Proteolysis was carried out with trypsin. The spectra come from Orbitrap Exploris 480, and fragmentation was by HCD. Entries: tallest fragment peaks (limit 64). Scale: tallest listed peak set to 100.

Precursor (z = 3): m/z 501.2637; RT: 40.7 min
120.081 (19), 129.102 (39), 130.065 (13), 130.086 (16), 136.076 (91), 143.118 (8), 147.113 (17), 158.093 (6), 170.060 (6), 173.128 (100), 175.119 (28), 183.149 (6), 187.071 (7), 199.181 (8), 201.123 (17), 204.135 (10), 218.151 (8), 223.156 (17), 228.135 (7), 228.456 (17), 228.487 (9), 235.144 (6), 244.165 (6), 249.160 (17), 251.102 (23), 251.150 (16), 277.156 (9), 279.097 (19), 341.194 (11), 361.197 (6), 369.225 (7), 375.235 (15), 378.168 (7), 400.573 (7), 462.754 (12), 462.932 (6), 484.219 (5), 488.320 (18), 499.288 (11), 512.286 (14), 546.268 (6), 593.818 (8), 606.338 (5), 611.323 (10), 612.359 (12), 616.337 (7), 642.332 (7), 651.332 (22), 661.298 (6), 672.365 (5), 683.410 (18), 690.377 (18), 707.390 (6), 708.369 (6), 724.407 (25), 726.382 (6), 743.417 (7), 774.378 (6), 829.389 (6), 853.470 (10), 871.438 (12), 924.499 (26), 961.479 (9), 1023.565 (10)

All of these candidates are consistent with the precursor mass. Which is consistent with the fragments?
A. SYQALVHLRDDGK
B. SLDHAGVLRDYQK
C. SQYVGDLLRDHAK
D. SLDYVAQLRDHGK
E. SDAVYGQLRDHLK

(D)
b and y ions matched to peaks: 3 for A, 4 for B, 2 for C, 11 for D and 2 for E.

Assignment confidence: 99%
Fragment matches: 129.10: y1-H2O, 130.09: y1-NH3, 136.08: Y immonium, 147.11: y1, 173.13: a2, 201.12: b2, 204.14: y2, 251.10: internal-DY-CO, 279.10: internal-DY, 341.19: y3, 378.17: internal-DYV, 462.75: y8^2+, 512.29: y9^2+, 593.82: y10^2+, 642.33: y11-H2O^2+, 651.33: y11^2+, 707.39: y6-H2O, 853.47: y7, 924.50: y8, 1023.57: y9